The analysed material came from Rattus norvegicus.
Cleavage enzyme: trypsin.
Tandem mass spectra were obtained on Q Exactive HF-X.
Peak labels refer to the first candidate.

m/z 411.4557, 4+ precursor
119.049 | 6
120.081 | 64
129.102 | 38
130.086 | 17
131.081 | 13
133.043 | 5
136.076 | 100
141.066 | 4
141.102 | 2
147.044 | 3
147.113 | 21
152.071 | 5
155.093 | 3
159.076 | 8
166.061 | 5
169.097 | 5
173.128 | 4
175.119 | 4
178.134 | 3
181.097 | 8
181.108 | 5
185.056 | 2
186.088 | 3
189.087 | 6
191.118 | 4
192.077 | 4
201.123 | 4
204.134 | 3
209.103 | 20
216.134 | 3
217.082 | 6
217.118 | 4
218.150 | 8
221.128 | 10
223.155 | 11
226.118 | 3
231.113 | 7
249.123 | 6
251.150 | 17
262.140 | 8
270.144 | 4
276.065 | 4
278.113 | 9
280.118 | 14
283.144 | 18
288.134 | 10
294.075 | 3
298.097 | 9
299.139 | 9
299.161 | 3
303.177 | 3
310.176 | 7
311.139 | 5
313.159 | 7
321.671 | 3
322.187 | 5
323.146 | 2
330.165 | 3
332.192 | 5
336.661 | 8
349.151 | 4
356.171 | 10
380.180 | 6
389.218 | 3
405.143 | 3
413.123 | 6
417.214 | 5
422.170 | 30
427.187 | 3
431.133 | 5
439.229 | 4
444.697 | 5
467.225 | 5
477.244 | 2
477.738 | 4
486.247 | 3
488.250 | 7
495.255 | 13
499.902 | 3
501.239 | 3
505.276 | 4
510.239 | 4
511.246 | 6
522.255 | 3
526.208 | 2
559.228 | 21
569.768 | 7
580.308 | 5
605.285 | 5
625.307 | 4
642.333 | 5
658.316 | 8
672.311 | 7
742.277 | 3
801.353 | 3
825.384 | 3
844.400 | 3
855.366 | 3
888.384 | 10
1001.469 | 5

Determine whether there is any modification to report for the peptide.
Yes. To be listed: carbamidomethylation on C12.

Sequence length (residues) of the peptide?
It contains 14 residues.

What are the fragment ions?
  147.113 y1 +K
  262.140 y2 +D
  422.170 y3 +C(cam)
  559.228 y4 +H
  280.118 y4²⁺
  672.311 y5 +L
  336.661 y5²⁺
  801.353 y6 +E
  888.384 y7 +S
  444.697 y7²⁺
  1001.469 y8 +L
  501.239 y8²⁺
  569.768 y9²⁺ +H
  380.180 y9³⁺
  605.285 y10²⁺ +A
  505.276 b5
  642.333 b6 +H
  321.671 b6²⁺
  486.247 b9²⁺ +LSE
  129.102 y1-H2O
  130.086 y1-NH3
  405.143 y3-NH3
  169.097 b2-NH3
  270.144 b3-NH3
  417.214 b4-NH3
  488.250 b5-NH3
  625.307 b6-NH3
  313.159 b6-NH3²⁺
  477.244 b9-H2O²⁺
  477.738 b9-NH3²⁺
  322.187 AHL internal
  330.165 LSE internal
  356.171 FAH internal
  413.123 HC(cam)D internal
  467.225 HLSE internal
  526.208 LHC(cam)D internal
  120.081 F immonium
  133.043 C(cam) immonium

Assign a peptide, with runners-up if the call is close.
#1 KGTFAHLSELHC(cam)DK | near certain, 99%

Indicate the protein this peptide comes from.
Hemoglobin subunit beta-2 (P11517), residues 83 to 96 (other genes whose proteins hold it: 2).